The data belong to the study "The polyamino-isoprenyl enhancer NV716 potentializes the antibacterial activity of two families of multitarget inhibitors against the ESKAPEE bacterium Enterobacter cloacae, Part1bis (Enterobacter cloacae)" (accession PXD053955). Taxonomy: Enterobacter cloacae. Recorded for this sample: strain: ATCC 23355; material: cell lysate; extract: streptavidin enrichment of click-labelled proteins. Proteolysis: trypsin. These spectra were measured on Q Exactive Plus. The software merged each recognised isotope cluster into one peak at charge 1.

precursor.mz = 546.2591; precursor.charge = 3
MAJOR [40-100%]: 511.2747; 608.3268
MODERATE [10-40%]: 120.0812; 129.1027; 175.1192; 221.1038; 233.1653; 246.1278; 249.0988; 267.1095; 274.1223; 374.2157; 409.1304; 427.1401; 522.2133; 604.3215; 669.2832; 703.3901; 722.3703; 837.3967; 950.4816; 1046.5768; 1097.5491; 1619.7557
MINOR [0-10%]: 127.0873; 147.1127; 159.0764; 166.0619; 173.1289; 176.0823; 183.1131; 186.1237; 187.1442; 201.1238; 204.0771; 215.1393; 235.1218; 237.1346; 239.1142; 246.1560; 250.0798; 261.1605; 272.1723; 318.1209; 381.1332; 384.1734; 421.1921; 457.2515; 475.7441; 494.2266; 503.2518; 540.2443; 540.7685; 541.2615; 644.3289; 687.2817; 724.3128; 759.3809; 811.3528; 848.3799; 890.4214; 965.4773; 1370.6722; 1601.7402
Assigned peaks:
y5	608.3268
y4	511.2747
y9	1097.5491
y7	837.3967
b2-H2O	249.0988
b2	267.1095
int(C[Carbamidomethyl]I-CO)	246.1278
y6	722.3703
y3	374.2157
F immonium	120.0812
b3-H2O	409.1304
y8	950.4816
y1	175.1192
int(C[Carbamidomethyl]I)	274.1223
b3	427.1401
b4-H2O	522.2133
int(IF-CO)	233.1653
b5-H2O	669.2832
int(C[Carbamidomethyl]IF)	421.1921
y2	246.1560
int(IF)	261.1605
y11	1370.6722
y8^2+	475.7441
y9-NH3^2+	540.7685
a2	239.1142
First choice: EHC[Carbamidomethyl]IFLDNPHQAR (confidence 99%)
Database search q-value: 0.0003
Measured neutral mass: 1635.755 Da
Residues whose order the peaks leave open: E1-H2